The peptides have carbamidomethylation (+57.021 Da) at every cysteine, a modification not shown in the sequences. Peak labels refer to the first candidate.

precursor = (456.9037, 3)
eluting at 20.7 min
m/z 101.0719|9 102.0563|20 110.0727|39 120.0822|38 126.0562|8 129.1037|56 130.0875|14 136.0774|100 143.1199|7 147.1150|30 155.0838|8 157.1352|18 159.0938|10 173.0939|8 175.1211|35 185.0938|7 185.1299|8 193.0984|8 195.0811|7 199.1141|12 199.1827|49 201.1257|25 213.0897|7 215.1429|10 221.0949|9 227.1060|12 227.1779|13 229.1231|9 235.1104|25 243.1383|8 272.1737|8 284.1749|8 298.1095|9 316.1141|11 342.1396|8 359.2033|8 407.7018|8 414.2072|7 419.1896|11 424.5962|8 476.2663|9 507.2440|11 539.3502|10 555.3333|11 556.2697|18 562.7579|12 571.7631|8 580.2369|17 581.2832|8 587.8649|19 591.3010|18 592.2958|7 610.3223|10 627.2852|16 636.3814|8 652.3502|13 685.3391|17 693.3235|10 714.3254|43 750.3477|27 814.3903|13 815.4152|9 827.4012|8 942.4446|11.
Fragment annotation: 102.0563 = E immonium, 110.0727 = H immonium, 175.1211 = y1, 199.1827 = a2, 227.1779 = b2, 414.2072 = y7++, 419.1896 = y3, 507.2440 = y9++, 562.7579 = y10-H2O++, 571.7631 = y10++, 627.2852 = y5, 714.3254 = y6, 827.4012 = y7, 942.4446 = y8
Peptide matches:
- LLEADISAHEDR (99%)
Mods: none; Molecular formula: C57H93N17O22; Mass error: +15.4 ppm; Source protein: Spectrin alpha chain, non-erythrocytic 1 (SPTAN1, Q13813); Residues: 1702-1713; Taxon: Homo sapiens; Neutral mass: 1367.689 Da; Order taken from the database: A8-H9, E10-D11

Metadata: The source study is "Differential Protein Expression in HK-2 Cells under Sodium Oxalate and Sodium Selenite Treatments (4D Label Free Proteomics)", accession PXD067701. The biological source of the sample is Homo sapiens. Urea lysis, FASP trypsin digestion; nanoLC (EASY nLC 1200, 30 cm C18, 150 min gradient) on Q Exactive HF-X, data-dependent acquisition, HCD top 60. Sample conditions: strain: HK-2; material: cells; treatment: sodium oxalate. The digest was prepared with trypsin. Which fragmentation method? HCD.